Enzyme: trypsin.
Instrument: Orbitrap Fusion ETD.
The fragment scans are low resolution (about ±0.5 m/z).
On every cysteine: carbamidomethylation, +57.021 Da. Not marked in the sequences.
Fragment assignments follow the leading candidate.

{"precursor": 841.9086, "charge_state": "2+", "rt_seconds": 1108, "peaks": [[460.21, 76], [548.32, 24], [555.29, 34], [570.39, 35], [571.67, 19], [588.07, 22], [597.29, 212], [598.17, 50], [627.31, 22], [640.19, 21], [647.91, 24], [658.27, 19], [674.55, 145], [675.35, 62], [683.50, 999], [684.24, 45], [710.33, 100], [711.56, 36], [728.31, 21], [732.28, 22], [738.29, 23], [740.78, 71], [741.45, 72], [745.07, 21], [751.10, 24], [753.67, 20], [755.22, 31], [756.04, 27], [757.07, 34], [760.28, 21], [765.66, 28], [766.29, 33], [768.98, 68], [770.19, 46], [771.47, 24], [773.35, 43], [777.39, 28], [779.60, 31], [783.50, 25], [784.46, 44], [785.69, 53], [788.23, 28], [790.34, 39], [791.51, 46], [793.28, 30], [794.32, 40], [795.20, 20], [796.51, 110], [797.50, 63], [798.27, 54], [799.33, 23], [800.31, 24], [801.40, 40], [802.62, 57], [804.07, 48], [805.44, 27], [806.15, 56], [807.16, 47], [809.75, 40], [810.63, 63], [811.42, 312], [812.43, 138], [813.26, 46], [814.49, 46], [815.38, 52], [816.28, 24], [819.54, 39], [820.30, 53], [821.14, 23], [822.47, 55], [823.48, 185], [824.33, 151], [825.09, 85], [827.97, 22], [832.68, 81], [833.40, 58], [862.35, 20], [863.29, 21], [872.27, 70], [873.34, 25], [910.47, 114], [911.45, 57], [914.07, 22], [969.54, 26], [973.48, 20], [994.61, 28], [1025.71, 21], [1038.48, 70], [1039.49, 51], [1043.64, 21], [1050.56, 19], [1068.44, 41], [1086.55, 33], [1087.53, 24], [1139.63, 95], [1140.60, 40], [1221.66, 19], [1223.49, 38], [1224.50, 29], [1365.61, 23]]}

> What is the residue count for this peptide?
Peptide length = 15 residues.

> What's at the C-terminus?
R = arginine.

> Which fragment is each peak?
y(4)	460.21
y(5) +H	597.29
y(6) +L	710.33
y(7) +T	811.42
y(8) +V	910.47
y(9) +Q	1038.48
y(10) +T	1139.63
y(12) +PE	1365.61
y(12)^2+	683.50
b(7)	773.35
b(9) +VT	973.48
b(10) +L	1086.55
b(11) +H	1223.49
y(12)-18^2+	674.55
b(6)-18	627.31
prec-18^2+	832.68
y(5) M+1	598.17
y(7) M+1	812.43
y(8) M+1	911.45
y(9) M+1	1039.49
b(10) M+1	1087.53
y(10) M+1	1140.60
b(11) M+1	1224.50

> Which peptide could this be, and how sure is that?
1) TTDPETQVTLHNNGR, 99%

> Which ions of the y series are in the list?
y4, y5, y6, y7, y8, y9, y10 and y12.

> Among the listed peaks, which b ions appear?
b7, b9, b10 and b11.

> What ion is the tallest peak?
That's y(12)^2+ at m/z 683.50, in other words the last 12 residues (PETQVTLHNNGR), charge 2+.

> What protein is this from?
Platelet-derived growth factor receptor alpha (Pdgfra, P26618), residues 152 to 166.